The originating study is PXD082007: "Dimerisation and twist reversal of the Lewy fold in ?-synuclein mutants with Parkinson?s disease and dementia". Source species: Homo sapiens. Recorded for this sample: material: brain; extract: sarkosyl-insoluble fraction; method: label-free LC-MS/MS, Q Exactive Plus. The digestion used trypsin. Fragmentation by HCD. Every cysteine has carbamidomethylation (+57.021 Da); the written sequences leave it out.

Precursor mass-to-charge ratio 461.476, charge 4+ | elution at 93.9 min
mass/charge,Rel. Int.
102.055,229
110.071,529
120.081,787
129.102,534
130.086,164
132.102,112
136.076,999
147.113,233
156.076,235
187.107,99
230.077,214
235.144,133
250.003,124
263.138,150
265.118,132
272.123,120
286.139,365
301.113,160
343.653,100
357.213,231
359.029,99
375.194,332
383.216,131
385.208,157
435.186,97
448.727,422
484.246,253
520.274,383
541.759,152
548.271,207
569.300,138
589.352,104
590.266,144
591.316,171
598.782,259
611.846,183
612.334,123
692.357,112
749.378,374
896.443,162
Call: LGDVYVNDAFGTAHRAH 99%
Elemental formula: C81H119N25O25; Theoretical neutral mass: 1841.8809 Da; Explained intensity: 75%; Bonds covered: 13 of 16; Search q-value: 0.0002; Measured neutral mass: 1841.875 Da; Termini: one end was not made by the enzyme
Peak assignments: imm. H = 110.07; imm. F = 120.08; imm. Y = 136.08; y1 = 156.08; int(ND) = 230.08; int(VY-CO) = 235.14; int(VY) = 263.14; int(GDV) = 272.12; b3 = 286.14; int(NDA) = 301.11; a4 = 357.21; y7²⁺ = 375.19; y3 = 383.22; b4 = 385.21; int(GDVY) = 435.19; y8²⁺ = 448.73; y9²⁺ = 484.25; y4 = 520.27; y10²⁺ = 541.76; b5 = 548.27; y11-NH3²⁺ = 590.27; y5 = 591.32; y11²⁺ = 598.78; y6 = 692.36; y7 = 749.38; y8 = 896.44